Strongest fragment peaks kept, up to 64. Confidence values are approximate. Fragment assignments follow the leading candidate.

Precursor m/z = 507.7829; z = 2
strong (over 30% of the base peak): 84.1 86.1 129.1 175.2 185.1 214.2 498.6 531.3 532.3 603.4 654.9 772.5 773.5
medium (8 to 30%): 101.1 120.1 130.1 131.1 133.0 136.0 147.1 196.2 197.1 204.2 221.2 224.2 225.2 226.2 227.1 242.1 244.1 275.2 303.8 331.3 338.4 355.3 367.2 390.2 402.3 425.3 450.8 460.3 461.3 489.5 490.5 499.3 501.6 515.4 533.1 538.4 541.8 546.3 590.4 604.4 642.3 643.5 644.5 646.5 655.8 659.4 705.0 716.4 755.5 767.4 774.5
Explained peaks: 86.1: Imm-L/I; 101.1: a1; 129.1: y1-H2O; 147.1: y1; 204.2: y2; 214.2: a2; 224.2: b2-H2O; 242.1: b2; 275.2: y3; 390.2: y4; 461.3: y5; 498.6: precursor-H2O²⁺; 532.3: y6; 603.4: y7; 604.4: y7 iso1; 716.4: y8; 773.5: y9; 774.5: y9 iso1
Candidate: QLGLAAADAGK
Match confidence: 99%
Modifications: none; Precursor error: +0.7 ppm; Matched intensity: 39%; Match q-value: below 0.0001; Protein: RNA pseudouridine synthase superfamily protein (TGME49_306660, S8EVM2); Position in protein: 2143-2153; Precursor neutral mass: 1013.551 Da

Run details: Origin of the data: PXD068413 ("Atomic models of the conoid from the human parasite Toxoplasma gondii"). Origin (species): Toxoplasma gondii. The proteins were cleaved with trypsin. Acquisition was done on Orbitrap Eclipse. MS2 resolution: low (0.5 m/z tolerance).